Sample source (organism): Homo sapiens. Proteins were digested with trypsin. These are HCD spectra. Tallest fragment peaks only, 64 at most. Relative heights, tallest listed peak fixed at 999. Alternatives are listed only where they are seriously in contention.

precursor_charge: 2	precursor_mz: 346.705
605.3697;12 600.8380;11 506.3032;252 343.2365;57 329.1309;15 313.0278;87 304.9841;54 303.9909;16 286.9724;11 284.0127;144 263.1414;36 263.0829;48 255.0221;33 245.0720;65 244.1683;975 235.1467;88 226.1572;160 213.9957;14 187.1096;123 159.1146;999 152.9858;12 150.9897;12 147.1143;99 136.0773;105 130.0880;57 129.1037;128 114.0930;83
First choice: SVYVPK
Match confidence: very high, 99%
Molecular formula: C33H53N7O9; Bonds covered: 5 of 5; From protein: Serine/threonine-protein kinase MRCK alpha (CDC42BPA, Q5VT25); Residues: 1212-1217; Species: Homo sapiens
Annotated peaks: [(147.1143, "y1"), (244.1683, "y2"), (343.2365, "y3"), (506.3032, "y4"), (605.3697, "y5"), (187.1096, "b2"), (129.1037, "y1-H2O"), (130.0880, "y1-NH3"), (226.1572, "y2-H2O"), (159.1146, "a2"), (235.1467, "internal-VY-CO"), (263.1414, "internal-VY"), (136.0773, "Y immonium")]